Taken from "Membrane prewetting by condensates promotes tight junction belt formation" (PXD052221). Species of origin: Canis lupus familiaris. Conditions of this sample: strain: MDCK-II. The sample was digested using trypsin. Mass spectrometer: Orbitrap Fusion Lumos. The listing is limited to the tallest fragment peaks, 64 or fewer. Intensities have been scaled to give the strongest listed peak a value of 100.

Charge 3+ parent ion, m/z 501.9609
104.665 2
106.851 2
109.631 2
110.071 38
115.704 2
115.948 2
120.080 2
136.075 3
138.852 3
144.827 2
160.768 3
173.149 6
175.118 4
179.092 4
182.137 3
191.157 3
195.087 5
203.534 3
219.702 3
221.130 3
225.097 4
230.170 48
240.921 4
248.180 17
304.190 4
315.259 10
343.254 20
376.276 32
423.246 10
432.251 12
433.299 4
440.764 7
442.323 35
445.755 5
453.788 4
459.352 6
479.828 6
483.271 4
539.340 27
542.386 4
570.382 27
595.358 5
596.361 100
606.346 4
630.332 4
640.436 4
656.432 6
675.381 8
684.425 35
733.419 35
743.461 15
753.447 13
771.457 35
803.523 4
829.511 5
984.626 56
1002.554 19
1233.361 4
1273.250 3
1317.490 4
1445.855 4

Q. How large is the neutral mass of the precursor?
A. 1502.861 Da [(m/z − 1.00728) × 3].

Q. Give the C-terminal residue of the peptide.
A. K, lysine.

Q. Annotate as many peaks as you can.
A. {"y1 +K(+229.16)": 376.28, "y2 +Y": 539.34, "y3 +G": 596.36, "y4 +H": 733.42, "b1 +(+229.16)-I": 343.25, "b2 +V": 442.32, "b3 +Q": 570.38, "b4 +N": 684.43, "b5 +S": 771.46, "b7++ +HG": 483.27, "b5-H2O": 753.45, "b6-H2O++": 445.76, "a1": 315.26, "a3": 542.39, "a4": 656.43, "a5": 743.46, "internal-HG": 195.09, "internal-SH": 225.10, "immonium H": 110.07, "immonium Y": 136.08, "cleaved tag": 230.17}

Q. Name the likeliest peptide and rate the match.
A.
- (+229.16)-IVQNSHGYK(+229.16), probability 0.99

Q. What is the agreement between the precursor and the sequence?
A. The expected m/z is 501.9610, making the error -0.2 ppm.

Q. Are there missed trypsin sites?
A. There are none.

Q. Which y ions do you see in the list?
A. y1, y2, y3 and y4.

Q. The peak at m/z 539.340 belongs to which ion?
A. m/z 539.340 = y2; the last 2 residues (YK), charge 1+.